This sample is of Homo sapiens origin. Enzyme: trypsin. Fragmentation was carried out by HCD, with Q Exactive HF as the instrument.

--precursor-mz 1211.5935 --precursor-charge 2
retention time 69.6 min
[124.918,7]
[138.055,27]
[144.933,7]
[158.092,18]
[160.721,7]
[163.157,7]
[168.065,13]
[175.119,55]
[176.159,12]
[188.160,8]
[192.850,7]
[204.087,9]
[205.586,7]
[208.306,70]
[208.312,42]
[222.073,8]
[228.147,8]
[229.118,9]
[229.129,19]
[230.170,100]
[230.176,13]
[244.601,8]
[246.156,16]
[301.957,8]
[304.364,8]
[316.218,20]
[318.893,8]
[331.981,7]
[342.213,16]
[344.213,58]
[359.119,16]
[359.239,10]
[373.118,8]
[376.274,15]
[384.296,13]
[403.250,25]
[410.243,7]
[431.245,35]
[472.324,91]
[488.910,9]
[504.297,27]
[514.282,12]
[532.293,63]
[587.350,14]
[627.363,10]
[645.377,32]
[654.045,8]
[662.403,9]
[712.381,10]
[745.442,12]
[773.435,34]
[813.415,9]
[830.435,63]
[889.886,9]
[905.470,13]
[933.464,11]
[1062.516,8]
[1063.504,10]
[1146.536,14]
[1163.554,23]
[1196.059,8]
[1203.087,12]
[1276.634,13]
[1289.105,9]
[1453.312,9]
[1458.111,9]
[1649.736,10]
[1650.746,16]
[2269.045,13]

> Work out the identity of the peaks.
175.12 = y1; 246.16 = y2; 359.24 = y3; 472.32 = y4; 587.35 = y5; 830.44 = y7; 1146.54 = y10; 1649.74 = y14; 344.21 = b1; 431.25 = b2; 532.29 = b3; 645.38 = b4; 773.44 = b5; 933.46 = b6; 1062.52 = b7; 1163.55 = b8; 1276.63 = b9; 158.09 = y1-17; 228.15 = y2-18; 229.13 = y2-17; 342.21 = y3-17; 813.42 = y7-17; 514.28 = b3-18; 627.36 = b4-18; 316.22 = a1; 403.25 = a2; 504.30 = a3; 745.44 = a5; 905.47 = a6; 229.12 = int(DL); 359.12 = int(DNE); 230.17 = intact tag; 1650.75 = y14 M+1

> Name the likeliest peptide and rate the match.
[TMT6plex]-NSTLQC[Carbamidomethyl]ETINSDNEDLLAR 0.99

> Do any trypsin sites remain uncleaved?
Zero.

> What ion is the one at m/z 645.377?
m/z: 645.377 | Ion: b4 | Description: the first 4 residues (NSTL), charge 1+

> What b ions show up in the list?
b1, b2, b3, b4, b5, b6, b7, b8 and b9.

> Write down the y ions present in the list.
y1, y2, y3, y4, y5, y7, y10 and y14.